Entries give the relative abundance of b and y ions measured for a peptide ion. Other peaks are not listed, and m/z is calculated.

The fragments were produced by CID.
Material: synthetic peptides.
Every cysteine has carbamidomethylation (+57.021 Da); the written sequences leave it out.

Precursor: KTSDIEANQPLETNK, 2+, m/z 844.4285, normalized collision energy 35
	261.16; 30 (y2)
	317.18; 90 (b3)
	362.20; 180 (y3)
	373.19; 30 (b7++)
	415.22; 40 (y7++)
	430.21; 20 (b8++)
	432.21; 190 (b4)
	472.25; 10 (y8++)
	491.25; 130 (y4)
	494.24; 10 (b9++)
	507.76; 30 (y9++)
	542.77; 40 (b10++)
	545.29; 130 (b5)
	572.29; 20 (y10++)
	599.31; 40 (b11++)
	604.33; 50 (y5)
	628.83; 30 (y11++)
	663.83; 10 (b12++)
	674.34; 180 (b6)
	701.38; 999 (y6)
	714.35; 60 (b13++)
	729.86; 50 (y13++)
	745.37; 280 (b7)
	771.38; 140 (b14++)
	780.38; 400 (y14++)
	829.44; 140 (y7)
	859.42; 80 (b8)
	943.48; 260 (y8)
	987.47; 539 (b9)
	1014.52; 609 (y9)
	1084.53; 60 (b10)
	1143.56; 639 (y10)
	1197.61; 210 (b11)
	1256.65; 569 (y11)
	1326.65; 380 (b12)
	1371.68; 60 (y12)
	1427.70; 110 (b13)
	1458.71; 300 (y13)
	1541.74; 180 (b14)
	1559.75; 190 (y14)

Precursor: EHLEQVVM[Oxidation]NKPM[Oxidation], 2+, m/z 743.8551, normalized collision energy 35
	263.11; 448 (y2)
	267.11; 172 (b2)
	380.19; 310 (b3)
	391.20; 207 (y3)
	489.74; 69 (y8++)
	491.74; 103 (b8++)
	505.24; 413 (y4)
	509.24; 241 (b4)
	554.26; 69 (y9++)
	610.80; 138 (y10++)
	612.81; 69 (b10++)
	637.29; 310 (b5)
	652.28; 999 (y5)
	661.33; 207 (b11++)
	679.33; 448 (y11++)
	736.36; 792 (b6)
	751.35; 655 (y6)
	835.43; 448 (b7)
	850.42; 586 (y7)
	978.47; 482 (y8)
	982.47; 172 (b8)
	1096.51; 138 (b9)
	1107.52; 551 (y9)
	1220.60; 517 (y10)
	1224.60; 413 (b10)

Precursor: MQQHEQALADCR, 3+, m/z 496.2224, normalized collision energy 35
	260.11; 130 (b2)
	261.11; 50 (y4++)
	317.65; 110 (y5++)
	327.64; 30 (b5++)
	335.15; 729 (y2)
	353.17; 50 (y6++)
	388.16; 20 (b3)
	391.67; 170 (b6++)
	417.20; 20 (y7++)
	427.18; 340 (b7++)
	450.18; 350 (y3)
	481.72; 20 (y8++)
	483.73; 290 (b8++)
	519.25; 130 (b9++)
	521.21; 999 (y4)
	525.22; 50 (b4)
	550.25; 100 (y9++)
	576.76; 330 (b10++)
	614.28; 519 (y10++)
	634.30; 400 (y5)
	654.27; 40 (b5)
	678.31; 340 (y11++)
	705.33; 220 (y6)
	782.33; 60 (b6)
	833.39; 20 (y7)
	853.36; 230 (b7)
	962.44; 10 (y8)
	966.45; 20 (b8)

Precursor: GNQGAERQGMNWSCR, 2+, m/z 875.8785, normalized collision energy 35
	300.13; 20 (b3)
	335.15; 70 (y2)
	357.15; 10 (b4)
	421.20; 20 (b8++)
	422.18; 140 (y3)
	428.19; 10 (b5)
	455.69; 30 (y7++)
	515.23; 20 (b10++)
	519.72; 60 (y8++)
	557.23; 40 (b6)
	597.77; 999 (y9++)
	608.26; 220 (y4)
	662.29; 30 (y10++)
	665.29; 300 (b12++)
	697.81; 100 (y11++)
	708.81; 30 (b13++)
	713.33; 250 (b7)
	722.30; 220 (y5)
	726.32; 170 (y12++)
	788.82; 30 (b14++)
	790.35; 150 (y13++)
	841.39; 200 (b8)
	847.37; 90 (y14++)
	853.34; 390 (y6)
	898.41; 50 (b9)
	910.37; 390 (y7)
	1029.45; 170 (b10)
	1038.42; 350 (y8)
	1143.50; 260 (b11)
	1194.53; 30 (y9)
	1329.58; 190 (b12)
	1416.61; 110 (b13)
	1576.64; 160 (b14)

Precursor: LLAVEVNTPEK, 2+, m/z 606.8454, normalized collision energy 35
	227.18; 310 (b2)
	298.21; 270 (b3)
	373.21; 200 (y3)
	397.28; 190 (b4)
	458.24; 10 (y8++)
	474.26; 160 (y4)
	493.76; 120 (y9++)
	526.32; 160 (b5)
	550.30; 30 (y10++)
	588.30; 230 (y5)
	625.39; 90 (b6)
	687.37; 380 (y6)
	739.43; 80 (b7)
	816.41; 919 (y7)
	840.48; 120 (b8)
	915.48; 430 (y8)
	986.52; 999 (y9)
	1066.58; 30 (b10)
	1099.60; 20 (y10)